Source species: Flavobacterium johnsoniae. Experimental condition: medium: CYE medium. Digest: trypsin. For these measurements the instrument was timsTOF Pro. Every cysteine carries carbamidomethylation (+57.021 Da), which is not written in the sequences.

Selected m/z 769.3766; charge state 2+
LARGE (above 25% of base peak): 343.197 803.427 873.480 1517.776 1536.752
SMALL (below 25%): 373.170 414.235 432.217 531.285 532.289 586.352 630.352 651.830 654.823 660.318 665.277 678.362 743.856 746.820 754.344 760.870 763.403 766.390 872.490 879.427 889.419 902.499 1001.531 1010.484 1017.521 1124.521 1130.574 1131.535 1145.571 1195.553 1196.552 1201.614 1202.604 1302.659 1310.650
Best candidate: TQIANMNSFVQER
Certainty: 0.99
Calculated monoisotopic mass: 1536.7355 Da
Bonds covered: 8 of 12
Neutral mass: 1536.739 Da
Order not fixed by the main ion series: T1-Q2, N7-S8, Q11-R13
Assignments:
343.20,b3
414.24,b4
432.22,y3
531.29,y4
654.82,y11²⁺
678.36,y5
760.87,precursor-NH3²⁺
879.43,y7
1010.48,y8
1124.52,y9
1195.55,y10
1196.55,y10 iso1
Another precursor seems to contribute: YATAEEIEVIDQR (2+, m/z 768.88): b6 665.28, y7 872.49, y8 1001.53, y9 1130.57, y10 1201.61, y11 1302.66